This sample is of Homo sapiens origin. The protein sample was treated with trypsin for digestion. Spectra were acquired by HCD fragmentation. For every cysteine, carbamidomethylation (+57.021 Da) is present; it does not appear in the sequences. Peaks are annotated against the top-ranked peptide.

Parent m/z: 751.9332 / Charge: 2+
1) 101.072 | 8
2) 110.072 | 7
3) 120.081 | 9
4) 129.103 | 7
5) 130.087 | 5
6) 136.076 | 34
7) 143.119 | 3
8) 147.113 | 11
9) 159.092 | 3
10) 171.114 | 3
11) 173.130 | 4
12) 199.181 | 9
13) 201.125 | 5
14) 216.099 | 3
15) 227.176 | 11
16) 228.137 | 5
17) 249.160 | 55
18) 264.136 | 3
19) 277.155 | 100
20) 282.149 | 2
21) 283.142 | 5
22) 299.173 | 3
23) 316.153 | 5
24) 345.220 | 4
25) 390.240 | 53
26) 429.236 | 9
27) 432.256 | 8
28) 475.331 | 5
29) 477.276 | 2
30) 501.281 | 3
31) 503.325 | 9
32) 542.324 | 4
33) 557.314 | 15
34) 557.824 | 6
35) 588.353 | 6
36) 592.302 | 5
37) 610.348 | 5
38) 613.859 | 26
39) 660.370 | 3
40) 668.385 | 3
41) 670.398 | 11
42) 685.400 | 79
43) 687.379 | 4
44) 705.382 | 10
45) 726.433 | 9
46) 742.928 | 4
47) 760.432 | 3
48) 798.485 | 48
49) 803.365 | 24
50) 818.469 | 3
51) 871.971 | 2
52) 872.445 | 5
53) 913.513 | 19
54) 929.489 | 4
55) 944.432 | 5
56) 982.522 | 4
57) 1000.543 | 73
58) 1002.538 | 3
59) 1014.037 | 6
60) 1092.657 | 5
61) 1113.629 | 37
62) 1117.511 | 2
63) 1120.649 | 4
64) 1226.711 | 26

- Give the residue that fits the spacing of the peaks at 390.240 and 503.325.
  The gap is 113.085, which matches leucine or isoleucine (L/I), residue mass 113.084.

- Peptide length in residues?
  Residues: 13.

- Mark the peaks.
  [(147.113, "y1+ +K"), (432.256, "y3+ +RE"), (588.353, "y5+ +GV"), (685.400, "y6+ +P"), (798.485, "y7+ +L"), (913.513, "y8+ +D"), (1000.543, "y9+ +S"), (1113.629, "y10+ +L"), (557.314, "y10++"), (1226.711, "y11+ +L"), (613.859, "y11++"), (670.398, "y12++ +L"), (277.155, "b2+ +YL"), (390.240, "b3+ +L"), (503.325, "b4+ +L"), (705.382, "b6+ +SD"), (818.469, "b7+ +L"), (129.103, "y1-H2O+"), (130.087, "y1-NH3+"), (249.160, "a2+"), (475.331, "a4+"), (742.928, "precursor-H2O++"), (173.130, "int(LS-CO)"), (199.181, "int(LL-CO)"), (201.125, "int(LS)"), (227.176, "int(LL)"), (316.153, "int(LSD)"), (429.236, "int(LLSD)"), (136.076, "Y immonium")]

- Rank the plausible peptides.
    YLLLSDLPGVREK (0.99)